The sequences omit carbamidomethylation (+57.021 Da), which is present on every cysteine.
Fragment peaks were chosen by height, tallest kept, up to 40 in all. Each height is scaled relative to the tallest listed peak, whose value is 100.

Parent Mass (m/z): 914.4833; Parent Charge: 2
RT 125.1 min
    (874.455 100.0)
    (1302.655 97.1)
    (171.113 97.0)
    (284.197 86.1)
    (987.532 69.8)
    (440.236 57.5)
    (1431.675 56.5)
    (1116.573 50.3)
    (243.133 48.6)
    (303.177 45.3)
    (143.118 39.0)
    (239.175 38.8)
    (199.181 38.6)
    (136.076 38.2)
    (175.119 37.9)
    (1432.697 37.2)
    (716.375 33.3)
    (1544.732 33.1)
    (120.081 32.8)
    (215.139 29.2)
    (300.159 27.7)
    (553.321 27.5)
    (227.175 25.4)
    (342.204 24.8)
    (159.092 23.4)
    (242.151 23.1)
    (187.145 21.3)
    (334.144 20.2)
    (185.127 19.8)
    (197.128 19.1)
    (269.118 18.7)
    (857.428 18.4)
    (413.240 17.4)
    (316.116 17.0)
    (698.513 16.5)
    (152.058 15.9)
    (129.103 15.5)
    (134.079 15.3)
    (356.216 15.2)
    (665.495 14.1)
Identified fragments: 874.455 y8, 1302.655 y12, 171.113 b2, 284.197 b3, 987.532 y9, 440.236 y4, 1431.675 y13, 1116.573 y10, 243.133 LE internal, 303.177 y3, 143.118 a2, 199.181 IL-CO internal, 136.076 Y immonium, 175.119 y1, 716.375 y6, 215.139 LE-CO internal, 553.321 y5, 227.175 IL internal, 185.127 AI internal, 857.428 y8-NH3, 413.240 ILEG internal, 316.116 EGE internal, 356.216 ILE internal
Top hit: VAILEGEELGTYLHGAR (0.99)
Precursor error: -0.3 ppm | Bonds covered: 12 of 16 | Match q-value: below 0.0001 | Protein's organism: Proteus mirabilis

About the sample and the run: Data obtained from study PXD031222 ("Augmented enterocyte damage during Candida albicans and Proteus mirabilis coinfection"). Species listed for the study: Candida albicans and Proteus mirabilis HI4320. Sample details: strain: HI4320; medium: KBM cell culture medium; treatment: none (unconditioned medium); time: 5 h. Cleaved with trypsin. The instrument was Q Exactive HF.